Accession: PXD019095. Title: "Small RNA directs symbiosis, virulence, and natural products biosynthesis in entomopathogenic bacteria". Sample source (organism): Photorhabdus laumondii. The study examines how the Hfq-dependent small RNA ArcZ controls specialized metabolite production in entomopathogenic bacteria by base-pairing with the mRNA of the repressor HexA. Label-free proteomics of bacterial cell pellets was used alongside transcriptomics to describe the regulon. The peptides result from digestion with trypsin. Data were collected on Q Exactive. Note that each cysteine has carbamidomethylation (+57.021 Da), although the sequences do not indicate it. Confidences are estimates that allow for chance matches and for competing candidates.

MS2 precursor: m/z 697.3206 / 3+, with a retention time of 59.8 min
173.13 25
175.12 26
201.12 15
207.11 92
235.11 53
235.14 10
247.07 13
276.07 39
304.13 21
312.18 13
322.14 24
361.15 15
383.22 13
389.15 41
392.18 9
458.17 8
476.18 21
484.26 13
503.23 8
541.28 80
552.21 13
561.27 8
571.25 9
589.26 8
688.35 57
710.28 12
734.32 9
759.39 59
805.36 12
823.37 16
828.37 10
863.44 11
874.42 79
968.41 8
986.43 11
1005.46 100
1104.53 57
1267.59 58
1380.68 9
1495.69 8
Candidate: YASLCDIYVMDAFGTAHR, probability 99%
Formula: C92H136N24O28S2
Calculated monoisotopic mass: 2088.9397 Da
Precursor mass error: +0.1 ppm
Bonds covered: 16 of 17
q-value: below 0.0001
Source protein: Phosphoglycerate kinase (pgk, Q7N7Z5)
Stretches of unproven order: Y1-A2
Fragment annotation:
| m/z | ion |
|---|---|
| 173.13 | internal-SL-CO |
| 175.12 | y1 |
| 201.12 | internal-SL |
| 207.11 | a2 |
| 235.11 | b2 |
| 247.07 | internal-MD |
| 276.07 | internal-CD |
| 304.13 | b3-H2O |
| 312.18 | y2 |
| 322.14 | b3 |
| 361.15 | internal-SLC |
| 383.22 | y3 |
| 389.15 | internal-LCD |
| 392.18 | internal-DIY |
| 476.18 | internal-SLCD |
| 484.26 | y4 |
| 503.23 | y9++ |
| 541.28 | y5 |
| 552.21 | internal-CDIY |
| 688.35 | y6 |
| 710.28 | b6 |
| 759.39 | y7 |
| 805.36 | b7-H2O |
| 823.37 | b7 |
| 828.37 | y14++ |
| 874.42 | y8 |
| 968.41 | b8-H2O |
| 986.43 | b8 |
| 1005.46 | y9 |
| 1104.53 | y10 |
| 1267.59 | y11 |
| 1380.68 | y12 |
| 1495.69 | y13 |